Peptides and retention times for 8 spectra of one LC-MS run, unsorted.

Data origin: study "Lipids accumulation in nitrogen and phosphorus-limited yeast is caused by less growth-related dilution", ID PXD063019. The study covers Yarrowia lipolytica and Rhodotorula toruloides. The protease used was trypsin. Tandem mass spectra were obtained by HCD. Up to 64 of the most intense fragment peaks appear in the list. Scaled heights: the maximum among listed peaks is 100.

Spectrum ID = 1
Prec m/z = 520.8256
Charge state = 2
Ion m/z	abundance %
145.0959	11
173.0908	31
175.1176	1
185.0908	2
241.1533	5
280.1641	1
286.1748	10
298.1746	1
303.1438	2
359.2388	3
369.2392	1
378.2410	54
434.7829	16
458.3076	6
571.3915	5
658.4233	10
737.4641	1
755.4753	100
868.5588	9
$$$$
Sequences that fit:
  TALPSLVLAR (secure)
Peak identities: 175.1176: y1, 359.2388: y3, 458.3076: y4, 571.3915: y5, 658.4233: y6, 755.4753: y7, 378.2410: y7++, 868.5588: y8, 434.7829: y8++, 173.0908: b2, 286.1748: b3, 737.4641: y7-H2O, 369.2392: y7-H2O++, 145.0959: a2, 185.0908: int. PS, 280.1641: int. LPS-H2O, 298.1746: int. LPS
RT (min): 66.8

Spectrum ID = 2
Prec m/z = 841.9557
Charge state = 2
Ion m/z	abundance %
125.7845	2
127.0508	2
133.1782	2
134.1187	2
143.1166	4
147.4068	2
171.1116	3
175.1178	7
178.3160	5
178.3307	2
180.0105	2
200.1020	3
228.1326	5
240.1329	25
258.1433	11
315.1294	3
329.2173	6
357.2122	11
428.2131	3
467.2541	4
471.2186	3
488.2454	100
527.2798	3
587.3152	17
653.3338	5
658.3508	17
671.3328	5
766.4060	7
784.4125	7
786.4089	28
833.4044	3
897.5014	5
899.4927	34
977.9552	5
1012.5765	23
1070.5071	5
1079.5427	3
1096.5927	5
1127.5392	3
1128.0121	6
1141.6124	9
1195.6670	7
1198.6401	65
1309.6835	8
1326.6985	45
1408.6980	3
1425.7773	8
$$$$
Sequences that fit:
  GSIVQGEIIQAVPSQ(deam)R (probable)
Peak identities: 175.1178: y1, 488.2454: y4, 587.3152: y5, 658.3508: y6, 786.4089: y7, 899.4927: y8, 1012.5765: y9, 1141.6124: y10, 1198.6401: y11, 1326.6985: y12, 1425.7773: y13, 258.1433: b3, 357.2122: b4, 671.3328: b7, 784.4125: b8, 897.5014: b9, 1096.5927: b11, 1195.6670: b12, 471.2186: y4-NH3, 1309.6835: y12-NH3, 127.0508: b2-H2O, 240.1329: b3-H2O, 766.4060: b8-H2O, 329.2173: a4, 143.1166: int. AV-CO, 171.1116: int. AV, 200.1020: int. QA, 228.1326: int. VQ, 315.1294: int. QGE, 428.2131: int. QGEI
RT (min): 60.7

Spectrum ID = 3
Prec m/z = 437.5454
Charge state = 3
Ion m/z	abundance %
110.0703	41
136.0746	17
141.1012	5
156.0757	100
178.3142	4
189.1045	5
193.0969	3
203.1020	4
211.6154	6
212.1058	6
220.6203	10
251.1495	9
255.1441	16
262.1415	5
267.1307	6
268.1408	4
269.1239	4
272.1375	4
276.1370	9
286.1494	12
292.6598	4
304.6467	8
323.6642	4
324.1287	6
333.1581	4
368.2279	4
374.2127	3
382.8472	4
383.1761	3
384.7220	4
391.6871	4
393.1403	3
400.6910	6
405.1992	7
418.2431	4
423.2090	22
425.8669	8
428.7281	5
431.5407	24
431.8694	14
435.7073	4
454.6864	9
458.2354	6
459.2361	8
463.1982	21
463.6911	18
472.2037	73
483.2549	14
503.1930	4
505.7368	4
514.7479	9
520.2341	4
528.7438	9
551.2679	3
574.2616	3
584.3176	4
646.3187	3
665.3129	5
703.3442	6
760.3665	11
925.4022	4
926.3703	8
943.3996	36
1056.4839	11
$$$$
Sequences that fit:
  ERHQGGYDIVH (secure)
Peak identities: 156.0757: y1, 255.1441: y2, 368.2279: y3, 483.2549: y4, 646.3187: y5, 323.6642: y5++, 703.3442: y6, 760.3665: y7, 286.1494: b2, 423.2090: b3, 212.1058: b3++, 551.2679: b4, 276.1370: b4++, 304.6467: b5++, 665.3129: b6, 333.1581: b6++, 943.3996: b8, 472.2037: b8++, 1056.4839: b9, 528.7438: b9++, 435.7073: y8-H2O++, 268.1408: b2-H2O, 269.1239: b2-NH3, 405.1992: b3-H2O, 203.1020: b3-H2O++, 267.1307: b4-H2O++, 926.3703: b8-NH3, 463.1982: b8-H2O++, 463.6911: b8-NH3++, 520.2341: b9-NH3++, 431.5407: p-H2O+++, 431.8694: p-NH3+++, 393.1403: int. GGYD, 110.0703: immonium H, 136.0746: immonium Y
RT (min): 21.7

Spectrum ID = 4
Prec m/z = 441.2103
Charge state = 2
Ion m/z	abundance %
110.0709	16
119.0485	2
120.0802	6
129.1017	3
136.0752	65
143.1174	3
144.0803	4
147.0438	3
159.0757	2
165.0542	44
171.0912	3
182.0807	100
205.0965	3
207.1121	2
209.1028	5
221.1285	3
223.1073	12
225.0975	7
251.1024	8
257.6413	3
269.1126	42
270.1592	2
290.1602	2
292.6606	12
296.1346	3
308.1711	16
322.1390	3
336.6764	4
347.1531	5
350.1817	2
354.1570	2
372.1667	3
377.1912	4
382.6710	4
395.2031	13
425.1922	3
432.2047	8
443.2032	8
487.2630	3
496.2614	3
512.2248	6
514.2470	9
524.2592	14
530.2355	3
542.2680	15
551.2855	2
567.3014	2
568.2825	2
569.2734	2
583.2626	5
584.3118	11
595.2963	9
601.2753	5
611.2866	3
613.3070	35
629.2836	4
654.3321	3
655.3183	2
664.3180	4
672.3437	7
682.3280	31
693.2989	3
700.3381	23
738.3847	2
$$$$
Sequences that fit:
  VAHSFASY (secure)
Peak identities: 182.0807: y1, 269.1126: y2, 308.1711: b3, 395.2031: b4, 542.2680: b5, 613.3070: b6, 700.3381: b7, 251.1024: y2-H2O, 322.1390: y3-H2O, 693.2989: y6-H2O, 347.1531: y6-H2O++, 382.6710: y7-H2O++, 290.1602: b3-H2O, 377.1912: b4-H2O, 524.2592: b5-H2O, 595.2963: b6-H2O, 682.3280: b7-H2O, 143.1174: a2, 672.3437: a7, 432.2047: p-H2O++, 159.0757: int. AS, 209.1028: int. AH, 225.0975: int. HS, 296.1346: int. AHS, 354.1570: int. HSF-H2O, 372.1667: int. HSF, 443.2032: int. AHSF, 110.0709: immonium H, 120.0802: immonium F, 136.0752: immonium Y
RT (min): 31.8

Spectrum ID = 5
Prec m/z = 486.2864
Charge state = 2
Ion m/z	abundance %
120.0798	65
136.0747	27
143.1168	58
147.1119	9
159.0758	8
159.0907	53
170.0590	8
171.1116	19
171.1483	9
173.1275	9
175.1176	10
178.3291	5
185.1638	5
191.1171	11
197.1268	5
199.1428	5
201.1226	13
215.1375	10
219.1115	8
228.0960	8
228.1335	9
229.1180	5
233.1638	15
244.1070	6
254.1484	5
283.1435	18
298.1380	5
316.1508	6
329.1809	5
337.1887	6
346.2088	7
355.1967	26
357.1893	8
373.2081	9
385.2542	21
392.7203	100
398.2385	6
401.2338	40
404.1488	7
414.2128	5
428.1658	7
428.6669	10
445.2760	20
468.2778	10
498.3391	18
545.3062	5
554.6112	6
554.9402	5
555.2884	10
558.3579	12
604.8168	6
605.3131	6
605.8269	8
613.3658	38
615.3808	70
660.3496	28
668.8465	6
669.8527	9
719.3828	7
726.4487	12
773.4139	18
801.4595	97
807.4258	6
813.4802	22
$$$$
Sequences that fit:
  AVWGIVQAK (secure)
Peak identities: 147.1119: y1, 346.2088: y3, 445.2760: y4, 558.3579: y5, 615.3808: y6, 801.4595: y7, 401.2338: y7++, 171.1116: b2, 357.1893: b3, 414.2128: b4, 201.1226: y2-NH3, 329.1809: y3-NH3, 392.7203: y7-NH3++, 143.1168: a2, 228.1335: int. VQ, 244.1070: int. WG, 398.2385: int. GIVQ, 159.0907: immonium W
RT (min): 53.5

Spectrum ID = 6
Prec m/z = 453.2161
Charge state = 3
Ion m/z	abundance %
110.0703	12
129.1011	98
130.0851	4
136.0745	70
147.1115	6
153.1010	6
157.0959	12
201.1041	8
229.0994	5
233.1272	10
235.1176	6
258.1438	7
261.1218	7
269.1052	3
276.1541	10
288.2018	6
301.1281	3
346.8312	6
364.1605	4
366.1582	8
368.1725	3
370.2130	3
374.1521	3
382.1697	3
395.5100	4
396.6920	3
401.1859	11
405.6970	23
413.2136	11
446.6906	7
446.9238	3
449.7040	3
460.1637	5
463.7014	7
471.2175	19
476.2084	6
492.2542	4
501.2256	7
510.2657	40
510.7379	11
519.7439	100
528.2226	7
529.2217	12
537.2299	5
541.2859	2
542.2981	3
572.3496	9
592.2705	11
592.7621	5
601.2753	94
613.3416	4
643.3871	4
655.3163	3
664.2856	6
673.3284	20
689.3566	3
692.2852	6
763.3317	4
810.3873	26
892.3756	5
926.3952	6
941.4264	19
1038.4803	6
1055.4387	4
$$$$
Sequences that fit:
  GVYPMHYPHEK (secure)
Peak identities: 147.1115: y1, 276.1541: y2, 413.2136: y3, 510.2657: y4, 673.3284: y5, 810.3873: y6, 405.6970: y6++, 941.4264: y7, 471.2175: y7++, 1038.4803: y8, 519.7439: y8++, 346.8312: y8+++, 601.2753: y9++, 401.1859: y9+++, 157.0959: b2, 130.0851: y1-NH3, 258.1438: y2-H2O, 492.2542: y4-H2O, 655.3163: y5-H2O, 396.6920: y6-H2O++, 510.7379: y8-H2O++, 592.2705: y9-H2O++, 592.7621: y9-NH3++, 129.1011: a2, 201.1041: int. PM-CO, 229.0994: int. PM, 233.1272: int. YP-CO, 235.1176: int. PH, 261.1218: int. YP, 269.1052: int. MH, 301.1281: int. HY, 364.1605: int. PHE, 366.1582: int. PMH, 529.2217: int. YPMH, 763.3317: int. PMHYPH, 110.0703: immonium H, 136.0745: immonium Y
RT (min): 28.0

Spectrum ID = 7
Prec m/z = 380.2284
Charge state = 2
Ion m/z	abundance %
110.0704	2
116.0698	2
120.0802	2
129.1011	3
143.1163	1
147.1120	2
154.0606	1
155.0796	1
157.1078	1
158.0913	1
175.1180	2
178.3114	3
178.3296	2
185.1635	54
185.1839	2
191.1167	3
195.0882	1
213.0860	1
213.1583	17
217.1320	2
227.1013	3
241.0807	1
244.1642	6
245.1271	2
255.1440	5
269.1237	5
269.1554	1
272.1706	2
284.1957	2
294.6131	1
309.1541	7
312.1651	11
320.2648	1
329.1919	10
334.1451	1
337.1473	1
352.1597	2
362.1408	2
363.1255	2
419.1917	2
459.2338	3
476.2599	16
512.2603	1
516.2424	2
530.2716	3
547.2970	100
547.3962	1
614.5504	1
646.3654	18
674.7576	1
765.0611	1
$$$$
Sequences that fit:
  LVAFGPR (secure)
Peak identities: 175.1180: y1, 272.1706: y2, 329.1919: y3, 476.2599: y4, 547.2970: y5, 646.3654: y6, 213.1583: b2, 284.1957: b3, 157.1078: y1-H2O, 158.0913: y1-NH3, 255.1440: y2-NH3, 312.1651: y3-NH3, 459.2338: y4-NH3, 530.2716: y5-NH3, 185.1635: a2, 155.0796: int. GP, 120.0802: immonium F
RT (min): 41.4

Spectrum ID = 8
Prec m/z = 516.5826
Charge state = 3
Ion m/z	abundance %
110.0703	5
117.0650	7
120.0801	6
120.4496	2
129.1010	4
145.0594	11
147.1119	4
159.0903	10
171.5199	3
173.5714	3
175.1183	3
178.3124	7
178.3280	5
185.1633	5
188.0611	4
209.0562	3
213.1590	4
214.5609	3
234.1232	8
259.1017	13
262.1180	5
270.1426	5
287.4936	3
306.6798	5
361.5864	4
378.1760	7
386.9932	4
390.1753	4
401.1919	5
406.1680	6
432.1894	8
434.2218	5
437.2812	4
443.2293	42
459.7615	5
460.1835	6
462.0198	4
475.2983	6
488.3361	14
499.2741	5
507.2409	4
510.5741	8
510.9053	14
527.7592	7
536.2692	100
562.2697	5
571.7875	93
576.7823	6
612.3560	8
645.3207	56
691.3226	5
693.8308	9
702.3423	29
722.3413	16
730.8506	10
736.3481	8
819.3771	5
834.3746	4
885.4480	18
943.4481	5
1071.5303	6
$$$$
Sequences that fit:
  SGNFAWGSEHATRK (secure)
Peak identities: 147.1119: y1, 475.2983: y4, 612.3560: y5, 306.6798: y5++, 885.4480: y8, 443.2293: y8++, 1071.5303: y9, 536.2692: y9++, 571.7875: y10++, 645.3207: y11++, 702.3423: y12++, 730.8506: y13++, 145.0594: b2, 259.1017: b3, 406.1680: b4, 129.1010: y1-H2O, 434.2218: y8-H2O++, 527.7592: y9-NH3++, 693.8308: y12-NH3++, 722.3413: y13-NH3++, 460.1835: b5-NH3, 117.0650: a2, 378.1760: a4, 510.5741: p-H2O+++, 510.9053: p-NH3+++, 234.1232: int. NF-CO, 262.1180: int. NF, 390.1753: int. GNFA, 110.0703: immonium H, 120.0801: immonium F, 159.0903: immonium W
RT (min): 25.4